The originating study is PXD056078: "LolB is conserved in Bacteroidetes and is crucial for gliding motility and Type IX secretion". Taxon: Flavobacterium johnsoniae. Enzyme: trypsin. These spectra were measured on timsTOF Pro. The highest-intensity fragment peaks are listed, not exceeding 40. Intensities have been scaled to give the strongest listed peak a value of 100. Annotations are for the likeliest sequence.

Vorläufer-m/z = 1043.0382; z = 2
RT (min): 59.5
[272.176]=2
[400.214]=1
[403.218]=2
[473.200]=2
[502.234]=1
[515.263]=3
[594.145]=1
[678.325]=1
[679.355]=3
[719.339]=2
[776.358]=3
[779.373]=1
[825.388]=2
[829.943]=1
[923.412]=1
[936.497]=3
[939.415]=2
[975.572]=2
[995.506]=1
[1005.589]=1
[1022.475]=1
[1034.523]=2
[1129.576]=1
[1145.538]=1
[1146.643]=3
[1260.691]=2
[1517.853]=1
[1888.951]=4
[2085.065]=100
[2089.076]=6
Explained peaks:
y2 +PR 272.176
y3 +M 403.218
y5 +YL 679.355
y8 +TGV 936.497
y10 +PL 1146.643
y11 +N 1260.691
y16 1888.951
b5 515.263
b6 +Y 678.325
b7 +F 825.388
p-NH3^2+ 1034.523
p 2085.065
Proposed peptides:
  PVNGFYFNPLTGVYLMPR (firm)
Calculated mass: 2084.0554 Da; Error: +3.1 ppm; Explained intensity: 80%; Bonds covered: 9 of 17; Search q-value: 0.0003; From protein: TonB-linked outer membrane protein, SusC/RagA family (SAMN05444388_10228, A0A1M5IBV6); Location: 376-393; Protein's organism: Flavobacterium johnsoniae; Order taken from the database: P1-V2, N3-F5, P9-L10, T11-V13, Y14-L15, P17-R18